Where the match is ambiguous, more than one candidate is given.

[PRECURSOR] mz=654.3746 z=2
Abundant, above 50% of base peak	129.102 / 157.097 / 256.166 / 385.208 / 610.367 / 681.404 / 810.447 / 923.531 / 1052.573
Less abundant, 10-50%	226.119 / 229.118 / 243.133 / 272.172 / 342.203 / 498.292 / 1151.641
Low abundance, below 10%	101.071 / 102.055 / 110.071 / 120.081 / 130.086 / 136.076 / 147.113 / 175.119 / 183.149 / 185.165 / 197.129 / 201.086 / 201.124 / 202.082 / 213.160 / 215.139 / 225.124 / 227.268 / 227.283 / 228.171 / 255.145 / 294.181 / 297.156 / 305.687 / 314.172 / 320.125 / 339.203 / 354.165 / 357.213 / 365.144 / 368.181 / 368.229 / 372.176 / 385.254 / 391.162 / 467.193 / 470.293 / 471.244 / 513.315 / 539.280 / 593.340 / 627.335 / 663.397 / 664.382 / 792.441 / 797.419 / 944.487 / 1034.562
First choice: (carb)-IVELEAPQLPR
Estimated probability: 90%
Theoretical neutral mass: 1306.7245 Da
Precursor mass error: +7.8 ppm
Bonds covered: 10 of 10
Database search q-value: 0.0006
Precursor neutral mass: 1306.735 Da
Order taken from the database: none
Explained peaks: {"101.071": "immonium Q", "102.055": "immonium E", "129.102": "a1", "157.097": "b1", "175.119": "y1", "201.086": "internal EA", "201.124": "internal VE-CO", "215.139": "internal EL-CO", "225.124": "internal EL-H2O", "226.119": "internal PQ", "228.171": "a2", "229.118": "internal VE", "243.133": "internal EL", "255.145": "y2-NH3", "256.166": "b2", "272.172": "y2", "297.156": "internal APQ", "305.687": "y5^2+", "314.172": "internal LEA", "339.203": "internal PQL", "342.203": "internal VEL", "354.165": "internal ELE-H2O", "357.213": "a3", "368.229": "y3-NH3", "372.176": "internal ELE", "385.208": "b3", "385.254": "y3", "471.244": "internal VELE", "498.292": "b4", "513.315": "y4", "593.340": "y5-NH3", "610.367": "y5", "627.335": "b5", "664.382": "y6-NH3", "681.404": "y6", "792.441": "y7-H2O", "810.447": "y7", "923.531": "y8", "1034.562": "y9-H2O", "1052.573": "y9", "1151.641": "y10"}

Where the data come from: Proteins were digested with trypsin. How were the ions fragmented? By HCD.